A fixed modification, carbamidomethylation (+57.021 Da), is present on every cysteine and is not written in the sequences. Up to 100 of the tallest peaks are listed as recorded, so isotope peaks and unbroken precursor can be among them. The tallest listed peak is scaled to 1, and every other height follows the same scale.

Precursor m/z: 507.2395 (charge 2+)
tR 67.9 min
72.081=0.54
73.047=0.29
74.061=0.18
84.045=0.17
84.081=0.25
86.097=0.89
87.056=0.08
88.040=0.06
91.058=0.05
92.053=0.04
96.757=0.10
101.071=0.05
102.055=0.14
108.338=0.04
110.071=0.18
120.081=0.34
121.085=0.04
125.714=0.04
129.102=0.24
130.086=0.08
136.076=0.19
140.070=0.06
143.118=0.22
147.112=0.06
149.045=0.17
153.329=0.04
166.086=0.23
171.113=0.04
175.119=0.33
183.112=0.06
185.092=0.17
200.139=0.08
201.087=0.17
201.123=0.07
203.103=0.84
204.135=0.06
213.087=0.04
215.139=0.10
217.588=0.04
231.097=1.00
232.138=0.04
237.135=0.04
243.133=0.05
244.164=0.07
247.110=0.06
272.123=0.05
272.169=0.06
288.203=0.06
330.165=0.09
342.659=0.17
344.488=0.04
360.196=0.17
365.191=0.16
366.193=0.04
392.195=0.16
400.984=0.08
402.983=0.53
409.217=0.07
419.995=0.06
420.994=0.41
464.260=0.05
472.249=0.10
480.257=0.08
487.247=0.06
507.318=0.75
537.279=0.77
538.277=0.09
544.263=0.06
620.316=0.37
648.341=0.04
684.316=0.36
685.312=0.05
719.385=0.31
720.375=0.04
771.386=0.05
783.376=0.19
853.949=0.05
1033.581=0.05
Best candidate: TEVM(+15.99)GASFR
Probability: 0.99
Lower-ranked matches: -
Chemical formula: C42H68N12O15S | Monoisotopic mass: 1012.4648 Da | Cleavages seen: 6 of 8 | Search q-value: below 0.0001 | Protein: Transaldolase (TRIADDRAFT_38460, B3SBL6) | Residues: 221-229 | Order not shown by the fragments: T1-E2, S7-F8
Peak annotations:
231.097: b2
203.103: a2
537.279: y5
72.081: imm(V)
620.316: y6-64
684.316: y6
120.081: imm(F)
175.119: y1
719.385: y7-64
783.376: y7
74.061: a1
84.045: imm(E-18)
360.196: y7-64^2+
342.659: y6^2+
392.195: y7^2+
102.055: imm(E)
330.165: b3
538.277: y5 13C
480.257: y4
409.217: y3
247.110: int. VM(+15.99)
121.085: imm(F) 13C
213.087: b2-18

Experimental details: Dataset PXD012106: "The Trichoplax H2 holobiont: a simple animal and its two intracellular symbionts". The biological source of the sample is Trichoplax sp. H2. The digest was prepared with trypsin. MS instrument: Q Exactive | fragmentation: HCD.